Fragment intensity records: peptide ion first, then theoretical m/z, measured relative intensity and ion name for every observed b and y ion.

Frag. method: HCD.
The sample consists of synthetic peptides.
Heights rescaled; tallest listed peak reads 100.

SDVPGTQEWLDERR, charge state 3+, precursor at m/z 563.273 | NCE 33
175.119 4 y_1
203.066 10 b_2
230.635 3 y_3++
302.135 3 b_3
331.220 3 y_2
437.730 2 y_6++
460.263 5 y_3
502.251 1 y_7++
566.281 2 y_8++
616.805 4 y_9++
645.315 22 y_10++
693.842 100 y_11++
743.376 6 y_12++
874.453 1 y_6

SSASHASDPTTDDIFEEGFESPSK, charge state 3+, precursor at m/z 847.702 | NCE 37
147.113 21 y_1
175.071 5 b_2
234.145 23 y_2
331.198 78 y_3
418.230 61 y_4
470.199 19 b_5
471.202 6 b_10++
541.237 33 b_6
547.272 13 y_5
628.269 16 b_7
636.752 9 b_13++
694.341 8 y_6
743.295 100 b_8
751.362 40 y_7
840.348 3 b_9
880.405 29 y_8
924.382 8 b_18++
941.396 13 b_10
1009.447 23 y_9
1156.516 26 y_10
1272.497 36 b_13
1385.582 5 b_14

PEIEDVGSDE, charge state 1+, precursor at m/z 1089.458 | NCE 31
148.060 3 y_1
227.103 78 b_2
263.087 4 y_2
340.187 41 b_3
407.141 5 y_4
469.229 35 b_4
506.209 7 y_5
584.256 100 b_5
621.236 3 y_6
683.325 16 b_6
740.346 5 b_7
750.279 2 y_7
827.378 7 b_8
863.363 3 y_8
942.405 7 b_9

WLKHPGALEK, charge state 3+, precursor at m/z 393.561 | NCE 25
147.113 15 y_1
276.155 4 y_2
283.166 2 b_4++
300.171 6 b_2
307.679 100 y_6++
360.203 1 b_6++
376.208 26 y_7++
389.239 3 y_3
395.722 4 b_7++
428.266 2 b_3
440.256 16 y_8++
452.264 3 b_8++
460.277 5 y_4
496.798 29 y_9++
516.785 6 b_9++
517.298 22 y_5
565.325 6 b_4
614.351 44 y_6
751.410 14 y_7
790.436 1 b_7

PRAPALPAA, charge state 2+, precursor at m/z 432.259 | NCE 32
161.092 3 y_2
247.148 1 b_5++
254.161 4 b_2
258.145 42 y_3
303.690 3 b_6++
325.198 2 b_3
352.216 10 b_7++
493.288 22 b_5
606.372 100 b_6
774.462 2 b_8

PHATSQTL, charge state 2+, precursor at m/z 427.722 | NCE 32
132.102 55 y_1
204.106 2 b_4++
233.150 48 y_2
235.119 100 b_2
247.622 2 b_5++
306.156 20 b_3
311.651 4 b_6++
362.175 10 b_7++
407.204 23 b_4
494.236 20 b_5
622.294 32 b_6
723.342 7 b_7

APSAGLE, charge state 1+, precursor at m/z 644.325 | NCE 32
148.060 16 y_1
169.097 68 b_2
256.129 100 b_3
261.145 34 y_2
327.166 74 b_4
384.188 66 b_5
389.203 24 y_4
497.272 93 b_6
573.288 94 y_6

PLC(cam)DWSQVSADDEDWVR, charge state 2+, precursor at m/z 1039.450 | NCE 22
486.202 33 b_4
672.281 33 b_5
887.372 17 b_7
934.390 50 y_7
986.440 50 b_8
1005.427 17 y_8
1092.459 100 y_9
1191.528 33 y_10
1319.586 17 y_11
1406.618 50 y_12
1592.698 17 y_13

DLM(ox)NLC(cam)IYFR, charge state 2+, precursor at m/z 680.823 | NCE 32
175.119 31 y_1
229.118 7 b_2
322.187 33 y_2
376.154 23 b_3
485.251 86 y_3
490.197 17 b_4
598.335 35 y_4
603.281 9 b_5
758.365 100 y_5
871.449 36 y_6
985.492 76 y_7
1132.528 7 y_8

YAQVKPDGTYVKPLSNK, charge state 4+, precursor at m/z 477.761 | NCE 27
147.113 5 y_1
235.108 28 b_2
261.156 2 y_2
279.666 16 y_5++
343.713 5 y_6++
348.188 6 y_3
363.166 8 b_3
393.248 2 y_7++
440.238 6 y_12+++
461.272 4 y_4
462.235 2 b_4
474.779 5 y_8++
480.743 1 b_9++
482.937 7 y_13+++
515.959 6 y_14+++
553.814 10 y_10++
558.325 48 y_5
558.646 34 y_15+++
582.325 100 y_16+++
611.327 2 y_11++
659.854 42 y_12++
686.420 8 y_6
723.901 10 y_13++
773.435 5 y_14++
785.488 4 y_7
948.551 1 y_8
960.479 5 b_9
1123.542 2 b_10

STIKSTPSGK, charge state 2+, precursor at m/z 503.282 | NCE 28
147.113 22 y_1
189.087 28 b_2
204.134 21 y_2
291.166 5 y_3
302.171 2 b_3
352.701 15 y_7++
388.219 34 y_4
409.243 42 y_8++
430.266 3 b_4
459.766 24 y_9++
489.267 13 y_5
517.298 4 b_5
576.299 94 y_6
618.346 12 b_6
704.394 100 y_7
802.430 6 b_8
817.478 40 y_8
859.452 7 b_9

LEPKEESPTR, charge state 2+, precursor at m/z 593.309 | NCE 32
175.119 1 y_1
243.134 7 b_2
373.219 2 y_3
423.719 9 y_7++
460.251 6 y_4
472.246 100 y_8++
536.767 1 y_9++
589.294 7 y_5
718.337 22 y_6
846.432 6 y_7
943.484 23 y_8